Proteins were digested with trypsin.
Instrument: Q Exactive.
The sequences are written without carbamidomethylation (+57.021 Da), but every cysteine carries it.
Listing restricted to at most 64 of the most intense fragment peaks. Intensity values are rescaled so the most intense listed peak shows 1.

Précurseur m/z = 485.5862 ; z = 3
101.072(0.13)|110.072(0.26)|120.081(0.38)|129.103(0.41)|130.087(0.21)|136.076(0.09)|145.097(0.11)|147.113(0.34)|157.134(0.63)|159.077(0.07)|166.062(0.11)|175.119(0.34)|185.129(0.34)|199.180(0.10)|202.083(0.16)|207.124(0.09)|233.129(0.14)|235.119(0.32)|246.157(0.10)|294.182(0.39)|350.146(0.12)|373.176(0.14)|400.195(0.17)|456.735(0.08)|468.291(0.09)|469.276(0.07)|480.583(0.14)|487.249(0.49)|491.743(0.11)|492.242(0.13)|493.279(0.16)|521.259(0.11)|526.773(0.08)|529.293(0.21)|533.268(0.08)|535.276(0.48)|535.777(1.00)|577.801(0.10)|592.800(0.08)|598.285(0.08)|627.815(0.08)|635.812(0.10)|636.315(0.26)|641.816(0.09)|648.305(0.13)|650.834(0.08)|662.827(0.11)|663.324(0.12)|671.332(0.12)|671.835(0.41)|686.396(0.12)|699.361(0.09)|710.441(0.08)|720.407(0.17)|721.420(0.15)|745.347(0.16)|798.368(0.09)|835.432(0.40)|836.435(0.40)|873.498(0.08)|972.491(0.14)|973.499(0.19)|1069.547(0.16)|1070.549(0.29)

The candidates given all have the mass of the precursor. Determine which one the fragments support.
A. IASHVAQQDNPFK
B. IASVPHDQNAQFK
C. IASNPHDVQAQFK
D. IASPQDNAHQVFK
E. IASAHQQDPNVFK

Option: C; peptide: IASNPHDVQAQFK.

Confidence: very high, 99%
What each peak is: 147.113: y_1; 294.182: y_2; 493.279: y_4; 720.407: y_6; 835.432: y_7; 972.491: y_8; 1069.547: y_9; 535.276: y_9++; 635.812: y_11++; 671.332: y_12++; 185.129: b_2; 129.103: y_1-H2O; 130.087: y_1-NH3; 157.134: a_2; 350.146: internal PHD; 101.072: imm. Q; 110.072: imm. H; 120.081: imm. F; 836.435: y_7 M+1